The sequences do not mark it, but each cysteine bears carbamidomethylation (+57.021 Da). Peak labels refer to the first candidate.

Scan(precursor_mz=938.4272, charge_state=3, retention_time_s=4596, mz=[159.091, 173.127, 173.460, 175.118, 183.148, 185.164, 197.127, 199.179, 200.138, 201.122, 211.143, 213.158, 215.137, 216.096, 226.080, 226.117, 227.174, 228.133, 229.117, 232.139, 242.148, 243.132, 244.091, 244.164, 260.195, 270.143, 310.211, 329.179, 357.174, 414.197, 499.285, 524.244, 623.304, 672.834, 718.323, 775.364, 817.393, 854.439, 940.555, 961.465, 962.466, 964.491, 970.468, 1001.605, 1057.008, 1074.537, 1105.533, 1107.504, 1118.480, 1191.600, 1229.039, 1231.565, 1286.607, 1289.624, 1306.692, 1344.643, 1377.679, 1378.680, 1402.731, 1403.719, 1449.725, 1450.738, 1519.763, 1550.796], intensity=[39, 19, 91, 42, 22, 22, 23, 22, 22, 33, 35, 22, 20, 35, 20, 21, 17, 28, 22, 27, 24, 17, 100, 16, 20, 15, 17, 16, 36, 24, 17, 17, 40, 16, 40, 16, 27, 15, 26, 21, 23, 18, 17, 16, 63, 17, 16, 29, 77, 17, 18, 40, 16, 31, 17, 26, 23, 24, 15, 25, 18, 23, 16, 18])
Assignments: y1+ +R at 175.118, y2+ +G at 232.139, y4+ +YE at 524.244, y5+ +V at 623.304, y7+ +GH at 817.393, y10+ +GED at 1118.480, y11+ +I at 1231.565, y12+ +L at 1344.643, y12++ at 672.834, y19++ at 1107.504, y21++ +GW at 1229.039, b2+ +NE at 244.091, b3+ +L at 357.174, b4+ +G at 414.197, y17-NH3++ at 961.465, b2-H2O+ at 226.080, a2+ at 216.096, a3+ at 329.179, Imm-W at 159.091
Best candidate: NELGWCDVAYNFLIGEDGHVYEGR
Estimated confidence: 99%
Modified residues: only the fixed ones
Chemical formula: C125H177N33O40S
Monoisotopic mass: 2812.2551 Da
Backbone bonds with an ion: 12 of 23
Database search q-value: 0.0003
Observed mass: 2812.260 Da
Order taken from the database: N1-E2, C6-F12, G15-D17, G18-H19, Y21-E22

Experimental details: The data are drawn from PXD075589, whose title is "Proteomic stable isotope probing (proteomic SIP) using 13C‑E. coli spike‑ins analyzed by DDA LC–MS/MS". Experimental condition: organism: mouse gut microbiome with Escherichia coli spike-in; material: feces peptides spiked with E. coli peptides; treatment: 13C-labeled E. coli peptide spike-in; dose: 50 atom% 13C. The peptides come from proteins digested with trypsin. The measurements used Orbitrap Fusion as the mass spectrometer and HCD for fragmentation.